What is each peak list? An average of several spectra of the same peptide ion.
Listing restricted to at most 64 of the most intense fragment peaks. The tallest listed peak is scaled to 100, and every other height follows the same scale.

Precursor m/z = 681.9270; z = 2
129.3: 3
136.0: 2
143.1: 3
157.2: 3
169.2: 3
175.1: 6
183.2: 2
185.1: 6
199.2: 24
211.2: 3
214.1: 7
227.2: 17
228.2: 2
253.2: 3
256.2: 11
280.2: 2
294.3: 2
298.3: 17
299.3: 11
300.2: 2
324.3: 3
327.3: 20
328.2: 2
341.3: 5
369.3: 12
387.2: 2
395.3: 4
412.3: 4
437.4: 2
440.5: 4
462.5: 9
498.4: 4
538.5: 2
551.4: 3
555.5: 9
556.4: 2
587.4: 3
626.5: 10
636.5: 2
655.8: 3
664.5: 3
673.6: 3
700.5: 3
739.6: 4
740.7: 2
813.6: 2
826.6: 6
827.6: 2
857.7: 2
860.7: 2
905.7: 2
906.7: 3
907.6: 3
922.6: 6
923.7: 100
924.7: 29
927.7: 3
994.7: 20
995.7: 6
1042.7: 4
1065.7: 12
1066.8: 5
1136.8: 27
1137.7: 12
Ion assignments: 175.1: y1, 498.4: y4, 555.5: y5, 626.5: y6, 739.6: y7, 826.6: y8, 923.7: y9, 462.5: y9++, 994.7: y10, 1065.7: y11, 1136.8: y12, 227.2: b2, 298.3: b3, 369.3: b4, 440.5: b5, 157.2: y1-H2O, 538.5: y5-NH3, 905.7: y9-H2O, 906.7: y9-NH3, 199.2: a2, 341.3: a4, 412.3: a5, 556.4: y5 M+1, 740.7: y7 M+1, 827.6: y8 M+1, 924.7: y9 M+1, 995.7: y10 M+1, 1066.8: y11 M+1, 1137.7: y12 M+1
Ranking: {"IIAAAPSLAGPLLR": "almost certain"}
Modified residues: none
Share of listed intensity explained: 72%
Cleavages seen: 10 of 13

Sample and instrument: The sample comes from Zea mays. Fragmentation method: HCD. The fragment scans are low resolution (about ±0.5 m/z).